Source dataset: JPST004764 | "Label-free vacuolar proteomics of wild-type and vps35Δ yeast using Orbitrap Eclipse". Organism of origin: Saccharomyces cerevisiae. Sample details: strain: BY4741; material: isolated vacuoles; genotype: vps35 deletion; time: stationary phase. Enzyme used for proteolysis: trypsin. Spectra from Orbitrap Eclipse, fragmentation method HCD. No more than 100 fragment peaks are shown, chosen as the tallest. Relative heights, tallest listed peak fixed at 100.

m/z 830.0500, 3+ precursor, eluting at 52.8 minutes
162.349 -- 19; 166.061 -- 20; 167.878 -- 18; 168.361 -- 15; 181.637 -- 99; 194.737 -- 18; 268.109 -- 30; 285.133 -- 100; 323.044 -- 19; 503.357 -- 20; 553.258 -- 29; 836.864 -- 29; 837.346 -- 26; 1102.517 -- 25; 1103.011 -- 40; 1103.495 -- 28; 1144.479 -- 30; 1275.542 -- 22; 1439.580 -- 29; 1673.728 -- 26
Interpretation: FHSLFALPHYMSFQNDYNEK
Conf.: 90%
Also possible: none close
Modified residues: none | Monoisotopic mass: 2487.1318 Da | Precursor mass error: -1.4 ppm | Bonds covered: 5 of 19 | Neutral mass: 2487.128 Da | Order taken from the database: F1-H2, S3-L7, P8-Y10, S12-D16, Y17-K20
Peak identities: 285.133 (b_2), 553.258 (y_4), 836.864 (y_13++), 1102.517 (y_18++), 1103.011 (y_18++ isotope), 1144.479 (y_9), 1275.542 (y_10)